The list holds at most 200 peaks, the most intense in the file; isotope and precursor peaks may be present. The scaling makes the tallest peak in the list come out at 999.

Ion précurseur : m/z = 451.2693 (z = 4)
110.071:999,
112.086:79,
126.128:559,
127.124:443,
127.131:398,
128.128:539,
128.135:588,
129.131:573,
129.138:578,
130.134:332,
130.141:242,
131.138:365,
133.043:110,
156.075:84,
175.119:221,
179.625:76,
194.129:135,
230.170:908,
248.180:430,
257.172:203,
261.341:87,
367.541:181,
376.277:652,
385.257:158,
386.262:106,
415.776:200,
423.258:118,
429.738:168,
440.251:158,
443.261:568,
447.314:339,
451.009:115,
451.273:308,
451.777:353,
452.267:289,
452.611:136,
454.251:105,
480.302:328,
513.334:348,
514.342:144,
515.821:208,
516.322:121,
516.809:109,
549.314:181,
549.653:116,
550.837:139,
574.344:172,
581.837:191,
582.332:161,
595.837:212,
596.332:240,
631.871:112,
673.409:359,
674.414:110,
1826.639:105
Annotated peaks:
376.28 → y1 +K(tmt)
513.33 → y2 +H
257.17 → y2++
415.78 → b3++ +(tmt)-KDK(tmt)
480.30 → b4++ +E
515.82 → b5++ +A
595.84 → b6++ +C(cam)
451.27 → parent++++
110.07 → imm(H)
133.04 → imm(C(cam))
230.17 → cleaved tag
126.13 → reporter
127.12 → reporter
127.13 → reporter
128.13 → reporter
128.14 → reporter
129.13 → reporter
129.14 → reporter
130.13 → reporter
130.14 → reporter
131.14 → reporter
514.34 → y2 M+1
516.32 → b5++ M+1
Top hit: (tmt)-KDK(tmt)EAC(cam)VHK(tmt) (confidence 0.65) / K(tmt)DK(tmt)EAC(cam)VHK(tmt) (confidence 0.30)
The peaks do not settle the modification site.
Protein match: Serotransferrin (TF, P02787)
Protein's organism: Homo sapiens
Observed mass: 1801.048 Da

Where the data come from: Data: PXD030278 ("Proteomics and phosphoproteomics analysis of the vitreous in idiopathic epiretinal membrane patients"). Sample: Homo sapiens. The proteins underwent trypsin digestion. These are HCD spectra acquired on Orbitrap Exploris 480.